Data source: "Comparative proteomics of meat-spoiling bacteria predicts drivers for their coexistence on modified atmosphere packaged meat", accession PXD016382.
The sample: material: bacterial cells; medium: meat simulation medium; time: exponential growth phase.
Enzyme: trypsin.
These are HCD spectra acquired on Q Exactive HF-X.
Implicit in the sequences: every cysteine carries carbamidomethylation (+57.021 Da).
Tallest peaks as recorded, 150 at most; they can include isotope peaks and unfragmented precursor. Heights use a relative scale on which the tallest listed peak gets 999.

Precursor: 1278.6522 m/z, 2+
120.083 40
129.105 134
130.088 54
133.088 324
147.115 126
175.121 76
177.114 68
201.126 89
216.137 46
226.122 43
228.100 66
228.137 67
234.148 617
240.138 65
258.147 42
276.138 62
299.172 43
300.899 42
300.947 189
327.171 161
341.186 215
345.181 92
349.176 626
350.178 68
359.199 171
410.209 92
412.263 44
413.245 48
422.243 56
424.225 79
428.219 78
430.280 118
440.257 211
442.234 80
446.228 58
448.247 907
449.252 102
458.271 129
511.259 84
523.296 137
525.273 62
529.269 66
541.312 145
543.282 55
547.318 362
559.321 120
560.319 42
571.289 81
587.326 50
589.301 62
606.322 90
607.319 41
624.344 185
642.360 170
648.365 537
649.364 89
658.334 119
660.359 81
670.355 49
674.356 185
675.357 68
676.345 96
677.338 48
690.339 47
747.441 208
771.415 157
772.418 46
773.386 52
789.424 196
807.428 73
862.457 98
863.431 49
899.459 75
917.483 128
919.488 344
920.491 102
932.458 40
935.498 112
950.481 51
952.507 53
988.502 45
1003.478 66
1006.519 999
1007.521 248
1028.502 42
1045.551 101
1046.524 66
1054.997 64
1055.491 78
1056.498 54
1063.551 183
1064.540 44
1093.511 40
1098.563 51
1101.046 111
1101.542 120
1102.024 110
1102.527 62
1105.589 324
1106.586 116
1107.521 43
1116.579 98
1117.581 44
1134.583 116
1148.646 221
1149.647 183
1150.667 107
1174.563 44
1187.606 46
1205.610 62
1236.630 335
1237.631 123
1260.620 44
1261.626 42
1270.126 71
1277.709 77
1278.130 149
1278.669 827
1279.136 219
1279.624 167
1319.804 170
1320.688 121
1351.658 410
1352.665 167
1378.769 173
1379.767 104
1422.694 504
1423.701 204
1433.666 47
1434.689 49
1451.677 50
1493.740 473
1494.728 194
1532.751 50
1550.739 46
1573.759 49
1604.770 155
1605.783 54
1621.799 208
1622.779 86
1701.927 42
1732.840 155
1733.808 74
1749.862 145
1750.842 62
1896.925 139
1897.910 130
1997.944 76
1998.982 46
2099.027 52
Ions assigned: 147.12 y1, 234.15 y2, 349.18 y3, 448.25 y4, 547.32 y5, 648.37 y6, 747.44 y7, 862.46 y8, 919.49 y9, 1006.52 y10, 1105.59 y11, 1236.63 y12, 1351.66 y13, 1422.69 y14, 1493.74 y15, 1621.80 y16, 1749.86 y17, 1896.93 y18, 2099.03 y20, 201.13 b2, 258.15 b3, 359.20 b4, 458.27 b5, 559.32 b6, 660.36 b7, 807.43 b8, 935.50 b9, 1063.55 b10, 1134.58 b11, 129.11 y1-H2O, 130.09 y1-NH3, 216.14 y2-H2O, 988.50 y10-H2O, 1604.77 y16-NH3, 1732.84 y17-NH3, 240.14 b3-H2O, 341.19 b4-H2O, 440.26 b5-H2O, 541.31 b6-H2O, 642.36 b7-H2O, 789.42 b8-H2O, 917.48 b9-H2O, 1045.55 b10-H2O, 1046.52 b10-NH3, 1116.58 b11-H2O, 1187.61 b12-H2O, 1434.69 b14-NH3, 1532.75 b15-H2O, 1270.13 prec-NH3++, 276.14 FQ internal, 345.18 SGTV internal, 350.18 TTF internal, 120.08 Imm-F, 449.25 y4 iso1, 560.32 b6 iso1, 649.36 y6 iso1, 920.49 y9 iso1, 1007.52 y10 iso1, 1106.59 y11 iso1, 1117.58 b11-H2O iso1, 1237.63 y12 iso1, 1352.67 y13 iso1, 1423.70 y14 iso1, 1605.78 y16-NH3 iso1
Matches: {"LSGTVTTFQQAADMVSGDVTVVDSK": "confident, 99%"}
PTMs: none
Elemental formula: C108H178N28O41S
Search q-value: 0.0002
Observed mass: 2555.290 Da